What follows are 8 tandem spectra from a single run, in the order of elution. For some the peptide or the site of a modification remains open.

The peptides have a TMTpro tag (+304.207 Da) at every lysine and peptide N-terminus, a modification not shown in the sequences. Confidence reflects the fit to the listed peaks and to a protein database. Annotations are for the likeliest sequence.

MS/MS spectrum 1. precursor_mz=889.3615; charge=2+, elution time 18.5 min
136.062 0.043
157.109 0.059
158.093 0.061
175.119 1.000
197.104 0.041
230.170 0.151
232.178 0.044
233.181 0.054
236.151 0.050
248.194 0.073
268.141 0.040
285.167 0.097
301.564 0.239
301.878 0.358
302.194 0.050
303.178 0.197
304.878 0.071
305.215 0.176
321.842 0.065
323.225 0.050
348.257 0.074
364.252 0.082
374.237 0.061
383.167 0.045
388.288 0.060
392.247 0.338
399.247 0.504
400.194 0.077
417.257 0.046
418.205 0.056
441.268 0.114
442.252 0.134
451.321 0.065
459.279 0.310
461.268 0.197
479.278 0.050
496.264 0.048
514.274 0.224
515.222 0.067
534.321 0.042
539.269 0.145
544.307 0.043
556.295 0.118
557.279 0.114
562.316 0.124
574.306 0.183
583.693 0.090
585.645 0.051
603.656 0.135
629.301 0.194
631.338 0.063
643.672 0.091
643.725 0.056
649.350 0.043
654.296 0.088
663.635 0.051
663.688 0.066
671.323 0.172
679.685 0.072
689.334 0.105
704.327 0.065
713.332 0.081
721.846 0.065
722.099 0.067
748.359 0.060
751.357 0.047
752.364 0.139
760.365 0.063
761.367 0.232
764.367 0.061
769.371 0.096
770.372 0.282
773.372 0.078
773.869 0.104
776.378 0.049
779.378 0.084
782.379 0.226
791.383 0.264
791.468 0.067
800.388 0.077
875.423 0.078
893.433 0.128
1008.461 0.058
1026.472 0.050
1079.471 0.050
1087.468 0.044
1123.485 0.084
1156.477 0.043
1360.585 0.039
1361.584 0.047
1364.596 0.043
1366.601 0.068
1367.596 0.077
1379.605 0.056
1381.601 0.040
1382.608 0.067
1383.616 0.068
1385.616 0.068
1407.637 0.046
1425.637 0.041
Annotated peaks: 157.11 (y1-H2O), 158.09 (y1-NH3), 175.12 (y1), 285.17 (int(AGR)), 305.22 (intact tag), 364.25 (a1), 392.25 (b1), 400.19 (int(DAGR)), 441.27 (y4-H2O), 442.25 (y4-NH3), 459.28 (y4), 461.27 (b2-H2O), 479.28 (b2), 556.30 (y5-H2O), 557.28 (y5-NH3), 562.32 (b3-H3PO4), 574.31 (y5), 671.32 (y6-H2O), 689.33 (y6)
Match: SST[Phospho]S[Phospho]FDDDAGRR [90%] / SS[Phospho]TS[Phospho]FDDDAGRR [10%]
Explained intensity: 32%
Bonds covered: 6 of 11
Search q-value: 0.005
Measured neutral mass: 1776.708 Da

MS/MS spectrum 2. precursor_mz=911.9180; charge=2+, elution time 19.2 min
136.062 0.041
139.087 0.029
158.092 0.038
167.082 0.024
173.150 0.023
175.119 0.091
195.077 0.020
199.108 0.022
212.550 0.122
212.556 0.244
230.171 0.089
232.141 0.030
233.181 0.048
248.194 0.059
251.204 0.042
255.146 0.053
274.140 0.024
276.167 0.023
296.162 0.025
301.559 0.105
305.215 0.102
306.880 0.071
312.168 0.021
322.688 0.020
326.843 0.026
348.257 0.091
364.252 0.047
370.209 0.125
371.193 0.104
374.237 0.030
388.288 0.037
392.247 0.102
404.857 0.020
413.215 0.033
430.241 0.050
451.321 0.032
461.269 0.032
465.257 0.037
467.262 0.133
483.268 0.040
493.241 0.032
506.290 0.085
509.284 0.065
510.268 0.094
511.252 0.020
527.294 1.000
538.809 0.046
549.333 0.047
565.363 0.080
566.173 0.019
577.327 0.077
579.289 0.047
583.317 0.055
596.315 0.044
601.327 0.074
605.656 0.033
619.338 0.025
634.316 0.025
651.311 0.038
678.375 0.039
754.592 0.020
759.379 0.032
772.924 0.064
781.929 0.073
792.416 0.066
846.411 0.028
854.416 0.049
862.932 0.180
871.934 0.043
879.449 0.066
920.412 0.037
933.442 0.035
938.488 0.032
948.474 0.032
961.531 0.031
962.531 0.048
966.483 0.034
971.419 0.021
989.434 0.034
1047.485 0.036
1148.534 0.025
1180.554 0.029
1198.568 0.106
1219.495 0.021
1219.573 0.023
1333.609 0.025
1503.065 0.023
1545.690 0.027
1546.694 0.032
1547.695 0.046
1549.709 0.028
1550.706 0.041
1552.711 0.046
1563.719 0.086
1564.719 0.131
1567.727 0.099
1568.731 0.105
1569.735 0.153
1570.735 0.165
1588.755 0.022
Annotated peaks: 158.09 (y1-NH3), 175.12 (y1), 232.14 (y2), 296.16 (int(PPT)), 305.22 (intact tag), 364.25 (a1), 392.25 (b1), 413.22 (y4-NH3), 430.24 (y4), 506.29 (b2), 509.28 (y5-H2O), 510.27 (y5-NH3), 527.29 (y5), 549.33 (a3), 577.33 (b3), 596.32 (y6-H3PO4), 678.38 (b4), 759.38 (y7-H3PO4), 792.42 (b5), 846.41 (y8-H3PO4), 862.93 (parent-H3PO4++), 879.45 (b6), 933.44 (y9-H3PO4), 938.49 (a7), 948.47 (b7-H2O), 966.48 (b7), 1047.49 (y10-H3PO4), 1148.53 (y11-H3PO4), 1198.57 (b9-H3PO4), 1219.57 (y12-H3PO4), 1333.61 (y13-H3PO4)
Match: SNATNSSYS[Phospho]PPTGR [99%]
Explained intensity: 42%
Bonds covered: 11 of 13
Measured neutral mass: 1821.821 Da

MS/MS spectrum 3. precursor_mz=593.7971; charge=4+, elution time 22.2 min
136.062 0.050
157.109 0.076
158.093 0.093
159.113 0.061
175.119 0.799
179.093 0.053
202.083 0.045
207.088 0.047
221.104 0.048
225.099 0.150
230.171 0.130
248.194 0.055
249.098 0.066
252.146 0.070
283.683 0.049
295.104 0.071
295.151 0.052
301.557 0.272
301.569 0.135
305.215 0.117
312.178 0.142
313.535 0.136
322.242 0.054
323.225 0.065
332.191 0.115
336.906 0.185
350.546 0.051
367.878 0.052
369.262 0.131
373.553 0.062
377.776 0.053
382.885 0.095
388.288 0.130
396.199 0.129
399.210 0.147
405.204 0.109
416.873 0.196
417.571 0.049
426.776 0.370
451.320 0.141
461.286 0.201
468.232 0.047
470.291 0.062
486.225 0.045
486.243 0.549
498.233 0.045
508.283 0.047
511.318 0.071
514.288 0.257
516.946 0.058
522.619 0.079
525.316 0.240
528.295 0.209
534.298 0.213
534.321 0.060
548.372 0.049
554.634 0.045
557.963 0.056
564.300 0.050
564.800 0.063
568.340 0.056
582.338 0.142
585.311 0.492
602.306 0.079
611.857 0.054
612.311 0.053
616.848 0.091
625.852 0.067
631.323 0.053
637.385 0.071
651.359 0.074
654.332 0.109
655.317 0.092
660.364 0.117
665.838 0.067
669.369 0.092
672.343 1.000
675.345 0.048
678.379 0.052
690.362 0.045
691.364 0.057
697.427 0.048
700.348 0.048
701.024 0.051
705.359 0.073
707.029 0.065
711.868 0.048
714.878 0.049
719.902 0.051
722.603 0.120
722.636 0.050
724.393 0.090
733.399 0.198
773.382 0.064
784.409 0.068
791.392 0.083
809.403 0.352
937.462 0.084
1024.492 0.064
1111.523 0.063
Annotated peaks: 157.11 (y1-H2O), 158.09 (y1-NH3), 175.12 (y1), 202.08 (int(NS)), 207.09 (int(HS-H2O)), 225.10 (int(HS)), 295.15 (y2-NH3), 305.22 (intact tag), 312.18 (y2), 369.26 (b1++), 396.20 (y7-H2O++), 399.21 (y3), 405.20 (y7++), 426.78 (b2++), 461.29 (b3-H3PO4++), 468.23 (y4-H2O), 486.24 (y4), 525.32 (b4-H3PO4++), 582.34 (b5-H3PO4++), 585.31 (y5), 625.85 (b6-H3PO4++), 631.32 (b5++), 654.33 (y6-H2O), 655.32 (y6-NH3), 665.84 (b6-H2O++), 669.37 (b7-H3PO4++), 672.34 (y6), 733.40 (b8-H3PO4++), 773.38 (b8-H2O++), 791.39 (y7-H2O), 809.40 (y7), 937.46 (y8), 1024.49 (y9), 1111.52 (y10)
Match: KDS[Phospho]QNSSQHSVSSHR [99%]
Explained intensity: 54%
Bonds covered: 12 of 14
Measured neutral mass: 2371.159 Da

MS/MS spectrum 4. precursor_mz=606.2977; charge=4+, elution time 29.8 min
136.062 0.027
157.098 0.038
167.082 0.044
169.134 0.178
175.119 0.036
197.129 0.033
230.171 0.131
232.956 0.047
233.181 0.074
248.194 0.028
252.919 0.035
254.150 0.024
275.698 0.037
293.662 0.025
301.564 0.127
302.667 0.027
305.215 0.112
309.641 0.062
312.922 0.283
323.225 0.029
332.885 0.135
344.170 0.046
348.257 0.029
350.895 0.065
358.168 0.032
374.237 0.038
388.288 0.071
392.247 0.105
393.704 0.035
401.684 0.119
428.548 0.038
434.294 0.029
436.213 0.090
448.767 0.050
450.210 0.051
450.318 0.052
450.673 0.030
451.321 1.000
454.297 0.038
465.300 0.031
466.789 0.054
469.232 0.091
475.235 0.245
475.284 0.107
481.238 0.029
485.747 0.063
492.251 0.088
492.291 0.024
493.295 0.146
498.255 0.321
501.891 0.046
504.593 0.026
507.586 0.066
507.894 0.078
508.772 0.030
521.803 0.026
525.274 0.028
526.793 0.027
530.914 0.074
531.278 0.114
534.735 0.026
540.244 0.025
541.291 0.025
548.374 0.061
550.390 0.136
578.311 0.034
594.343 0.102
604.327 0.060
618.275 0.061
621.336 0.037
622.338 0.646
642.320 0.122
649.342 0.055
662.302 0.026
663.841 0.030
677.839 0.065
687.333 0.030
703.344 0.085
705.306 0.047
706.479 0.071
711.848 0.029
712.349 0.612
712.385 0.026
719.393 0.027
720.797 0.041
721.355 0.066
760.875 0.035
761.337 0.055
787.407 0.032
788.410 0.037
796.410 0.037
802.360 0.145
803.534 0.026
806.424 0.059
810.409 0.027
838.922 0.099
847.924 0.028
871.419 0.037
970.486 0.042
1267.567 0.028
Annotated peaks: 254.15 (int(PVG)), 275.70 (y2++), 305.22 (intact tag), 392.25 (b1), 434.29 (y1-NH3), 451.32 (y1), 465.30 (a2), 475.28 (b2-H2O), 493.30 (b2), 550.39 (y2), 594.34 (a3), 604.33 (b3-H2O), 622.34 (b3), 642.32 (b9-H3PO4++), 677.84 (b10-H3PO4++), 706.48 (y4), 719.39 (b4), 761.34 (b11-H3PO4++), 788.41 (b5-H2O), 803.53 (y5), 806.42 (b5)
Match: STEPSHS[Phospho]RDAS[Phospho]PVGVK [90%] / STEPS[Phospho]HSRDAS[Phospho]PVGVK [5%]
Explained intensity: 36%
Bonds covered: 9 of 15
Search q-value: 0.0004
Measured neutral mass: 2421.162 Da

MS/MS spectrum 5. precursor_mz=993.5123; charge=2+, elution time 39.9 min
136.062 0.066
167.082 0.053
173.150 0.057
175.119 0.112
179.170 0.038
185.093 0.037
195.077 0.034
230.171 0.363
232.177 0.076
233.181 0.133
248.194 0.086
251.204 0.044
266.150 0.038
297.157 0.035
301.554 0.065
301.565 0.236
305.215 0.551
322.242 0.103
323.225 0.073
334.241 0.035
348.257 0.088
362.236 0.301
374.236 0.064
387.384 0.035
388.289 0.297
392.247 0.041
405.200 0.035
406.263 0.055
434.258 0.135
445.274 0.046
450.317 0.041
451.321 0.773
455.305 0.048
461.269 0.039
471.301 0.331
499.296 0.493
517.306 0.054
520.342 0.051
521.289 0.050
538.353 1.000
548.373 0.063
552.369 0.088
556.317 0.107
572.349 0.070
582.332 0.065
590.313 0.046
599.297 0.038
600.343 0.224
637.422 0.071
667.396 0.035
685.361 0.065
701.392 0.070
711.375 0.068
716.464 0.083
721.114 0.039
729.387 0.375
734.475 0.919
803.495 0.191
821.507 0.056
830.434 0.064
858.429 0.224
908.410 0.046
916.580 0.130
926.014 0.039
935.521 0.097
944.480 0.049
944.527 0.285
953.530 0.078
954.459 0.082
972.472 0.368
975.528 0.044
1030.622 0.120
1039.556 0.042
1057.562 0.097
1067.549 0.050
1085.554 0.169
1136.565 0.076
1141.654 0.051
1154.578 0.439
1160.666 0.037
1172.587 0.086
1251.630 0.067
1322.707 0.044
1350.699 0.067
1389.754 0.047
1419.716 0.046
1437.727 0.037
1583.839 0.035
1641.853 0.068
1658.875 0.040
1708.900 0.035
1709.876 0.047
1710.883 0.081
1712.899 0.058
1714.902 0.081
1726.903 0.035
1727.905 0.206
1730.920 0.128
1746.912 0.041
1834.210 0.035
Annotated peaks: 305.22 (intact tag), 334.24 (a1), 362.24 (b1), 451.32 (y1), 471.30 (a2), 499.30 (b2), 520.34 (y2-H2O), 538.35 (y2), 572.35 (a3), 582.33 (b3-H2O), 600.34 (b3), 637.42 (y3), 701.39 (a4), 711.38 (b4-H2O), 716.46 (y4-H2O), 729.39 (b4), 734.48 (y4), 803.50 (y5-H3PO4), 830.43 (a5), 858.43 (b5), 916.58 (y6-H3PO4), 944.48 (a6), 944.53 (parent-H3PO4++), 954.46 (b6-H2O), 972.47 (b6), 1030.62 (y7-H3PO4), 1057.56 (a7), 1067.55 (b7-H2O), 1085.55 (b7), 1154.58 (b8-H3PO4), 1251.63 (b9-H3PO4), 1350.70 (b10-H3PO4), 1389.75 (y10-H3PO4), 1437.73 (b11-H3PO4)
Match: GHTEENLS[Phospho]PVSK [99%]
Explained intensity: 62%
Bonds covered: 11 of 11
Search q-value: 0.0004
Measured neutral mass: 1985.010 Da

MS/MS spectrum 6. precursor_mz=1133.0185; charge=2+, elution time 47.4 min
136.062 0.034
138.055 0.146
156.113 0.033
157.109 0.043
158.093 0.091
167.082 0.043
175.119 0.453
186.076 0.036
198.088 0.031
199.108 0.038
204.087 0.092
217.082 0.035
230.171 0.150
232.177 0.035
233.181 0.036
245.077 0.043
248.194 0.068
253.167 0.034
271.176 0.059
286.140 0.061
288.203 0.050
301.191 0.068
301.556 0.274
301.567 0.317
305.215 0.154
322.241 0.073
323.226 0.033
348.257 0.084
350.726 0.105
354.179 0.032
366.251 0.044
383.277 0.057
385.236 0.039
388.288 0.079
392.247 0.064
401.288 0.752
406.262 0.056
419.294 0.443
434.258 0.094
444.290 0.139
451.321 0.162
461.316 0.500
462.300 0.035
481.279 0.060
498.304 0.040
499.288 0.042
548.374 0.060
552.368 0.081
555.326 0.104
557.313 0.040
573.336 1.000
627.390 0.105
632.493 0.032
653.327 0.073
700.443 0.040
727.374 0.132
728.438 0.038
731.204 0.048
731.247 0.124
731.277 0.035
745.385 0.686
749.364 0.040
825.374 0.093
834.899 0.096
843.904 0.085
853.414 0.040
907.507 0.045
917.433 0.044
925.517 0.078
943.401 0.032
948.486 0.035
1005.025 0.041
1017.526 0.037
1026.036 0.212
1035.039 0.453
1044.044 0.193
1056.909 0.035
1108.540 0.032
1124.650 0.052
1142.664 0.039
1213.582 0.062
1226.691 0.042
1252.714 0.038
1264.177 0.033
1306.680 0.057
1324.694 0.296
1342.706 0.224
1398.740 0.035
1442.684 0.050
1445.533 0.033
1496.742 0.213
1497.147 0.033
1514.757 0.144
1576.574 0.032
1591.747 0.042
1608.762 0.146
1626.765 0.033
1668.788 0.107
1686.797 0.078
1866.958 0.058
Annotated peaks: 157.11 (y1-H2O), 158.09 (y1-NH3), 175.12 (y1), 271.18 (y2-NH3), 286.14 (int(GDL)), 288.20 (y2), 305.22 (intact tag), 383.28 (y3-H2O), 401.29 (y3), 461.32 (b1), 498.30 (y4-H2O), 499.29 (y4-NH3), 555.33 (y5-H2O), 573.34 (y5), 627.39 (b3-H3PO4), 727.37 (y7-H2O), 728.44 (b4-H3PO4), 745.39 (y7), 917.43 (y9), 1213.58 (y12-H3PO4), 1442.68 (y14-H3PO4)
Match: RPS[Phospho]TQS[Phospho]QVGDGDGDLIR [98%]
Explained intensity: 40%
Bonds covered: 7 of 16
Measured neutral mass: 2264.022 Da

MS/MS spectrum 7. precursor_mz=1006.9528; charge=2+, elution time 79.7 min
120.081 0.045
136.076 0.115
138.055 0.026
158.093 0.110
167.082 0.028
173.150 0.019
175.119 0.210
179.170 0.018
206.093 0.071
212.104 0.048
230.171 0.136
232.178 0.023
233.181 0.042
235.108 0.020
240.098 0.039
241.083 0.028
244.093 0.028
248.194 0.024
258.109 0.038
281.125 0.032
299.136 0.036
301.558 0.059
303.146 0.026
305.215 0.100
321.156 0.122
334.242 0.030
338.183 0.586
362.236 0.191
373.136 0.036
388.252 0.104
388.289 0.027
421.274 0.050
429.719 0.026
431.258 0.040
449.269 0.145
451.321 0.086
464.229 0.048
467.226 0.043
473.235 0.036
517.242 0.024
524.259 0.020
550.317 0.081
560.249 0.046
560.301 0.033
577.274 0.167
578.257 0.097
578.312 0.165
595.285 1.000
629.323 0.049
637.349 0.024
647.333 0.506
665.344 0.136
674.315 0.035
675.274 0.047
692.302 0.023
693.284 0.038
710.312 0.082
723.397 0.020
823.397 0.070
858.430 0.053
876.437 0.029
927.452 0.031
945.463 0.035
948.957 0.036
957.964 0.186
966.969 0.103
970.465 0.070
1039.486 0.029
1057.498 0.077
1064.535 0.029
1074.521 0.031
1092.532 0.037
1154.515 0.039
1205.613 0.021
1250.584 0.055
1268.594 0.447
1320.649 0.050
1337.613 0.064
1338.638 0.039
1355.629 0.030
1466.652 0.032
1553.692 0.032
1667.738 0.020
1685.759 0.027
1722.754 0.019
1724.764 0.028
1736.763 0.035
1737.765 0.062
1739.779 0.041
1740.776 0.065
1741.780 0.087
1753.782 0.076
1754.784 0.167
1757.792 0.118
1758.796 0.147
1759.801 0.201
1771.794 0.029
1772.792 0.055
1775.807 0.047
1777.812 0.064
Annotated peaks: 120.08 (imm(F)), 136.08 (imm(Y)), 158.09 (y1-NH3), 175.12 (y1), 212.10 (int(PN)), 235.11 (int(SF)), 240.10 (int(QE-H2O)), 244.09 (int(DQ)), 258.11 (int(QE)), 281.13 (int(PNS-H2O)), 299.14 (int(PNS)), 305.22 (intact tag), 321.16 (y2-NH3), 334.24 (a1), 338.18 (y2), 362.24 (b1), 373.14 (int(DQE)), 421.27 (a2), 431.26 (b2-H2O), 449.27 (b2), 467.23 (y3), 550.32 (a3), 560.30 (b3-H2O), 577.27 (y4-H2O), 578.26 (y4-NH3), 578.31 (b3), 595.29 (y4), 647.33 (b4-H3PO4), 674.32 (int(PNSFLD)), 692.30 (y5-H2O), 693.28 (y5-NH3), 710.31 (y5), 823.40 (y6), 858.43 (b6-H3PO4), 945.46 (b7-H3PO4), 957.96 (parent-H3PO4++), 970.47 (y7), 1039.49 (y8-H2O), 1057.50 (y8), 1092.53 (b8-H3PO4), 1154.52 (y9-NH3), 1205.61 (b9-H3PO4), 1250.58 (y10-H2O), 1268.59 (y10), 1320.65 (b10-H3PO4), 1337.61 (y11-H3PO4), 1466.65 (y12-H3PO4), 1553.69 (y13-H3PO4)
Match: GSES[Phospho]PNSFLDQEYR [99%]
Explained intensity: 67%
Bonds covered: 12 of 13
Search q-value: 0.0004
Measured neutral mass: 2011.891 Da

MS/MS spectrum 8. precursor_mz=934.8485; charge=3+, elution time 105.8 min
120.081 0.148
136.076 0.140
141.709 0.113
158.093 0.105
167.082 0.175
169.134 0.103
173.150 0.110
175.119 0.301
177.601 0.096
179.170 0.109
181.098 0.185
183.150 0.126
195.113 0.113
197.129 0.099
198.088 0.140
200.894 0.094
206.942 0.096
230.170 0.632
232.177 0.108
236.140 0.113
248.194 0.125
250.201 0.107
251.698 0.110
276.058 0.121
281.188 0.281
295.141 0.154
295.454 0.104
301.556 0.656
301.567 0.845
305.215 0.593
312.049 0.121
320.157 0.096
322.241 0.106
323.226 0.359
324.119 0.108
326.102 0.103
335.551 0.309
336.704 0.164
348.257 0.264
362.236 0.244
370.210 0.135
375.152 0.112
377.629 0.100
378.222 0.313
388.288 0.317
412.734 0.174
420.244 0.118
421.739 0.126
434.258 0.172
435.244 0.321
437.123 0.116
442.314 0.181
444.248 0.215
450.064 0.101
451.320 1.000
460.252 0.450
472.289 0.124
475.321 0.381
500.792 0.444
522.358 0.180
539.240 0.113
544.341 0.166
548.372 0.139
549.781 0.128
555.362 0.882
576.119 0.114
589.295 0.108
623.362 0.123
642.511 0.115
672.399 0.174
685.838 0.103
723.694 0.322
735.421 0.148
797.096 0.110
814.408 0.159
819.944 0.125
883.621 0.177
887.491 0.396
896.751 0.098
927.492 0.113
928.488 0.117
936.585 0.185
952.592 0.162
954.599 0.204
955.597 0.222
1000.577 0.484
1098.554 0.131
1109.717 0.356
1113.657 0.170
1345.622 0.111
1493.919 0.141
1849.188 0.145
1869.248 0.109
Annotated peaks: 305.22 (intact tag), 362.24 (b1), 442.31 (y2++), 451.32 (y1), 475.32 (b2), 544.34 (b3-H3PO4), 555.36 (y4++), 672.40 (b4-H3PO4), 883.62 (y2), 887.49 (b6-H3PO4), 1000.58 (b7-H3PO4), 1098.55 (b7), 1109.72 (y4), 1113.66 (b8-H3PO4), 1493.92 (y8-H3PO4)
Match: GIS[Phospho]QTNLITTVT[Phospho]PEKK [50%] / GISQT[Phospho]NLITTVT[Phospho]PEKK [15%] / GIS[Phospho]QTNLITT[Phospho]VTPEKK [15%] / GIS[Phospho]QTNLIT[Phospho]TVTPEKK [10%]
Measured neutral mass: 2801.524 Da

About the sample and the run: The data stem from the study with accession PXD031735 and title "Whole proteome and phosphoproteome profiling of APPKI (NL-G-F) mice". The specimen is from Mus musculus. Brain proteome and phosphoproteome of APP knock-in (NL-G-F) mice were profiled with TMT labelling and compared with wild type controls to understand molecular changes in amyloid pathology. Conditions of this sample: material: brain. The digest was prepared with trypsin. The mass spectrometer used was Q Exactive HF, with HCD as the fragmentation method.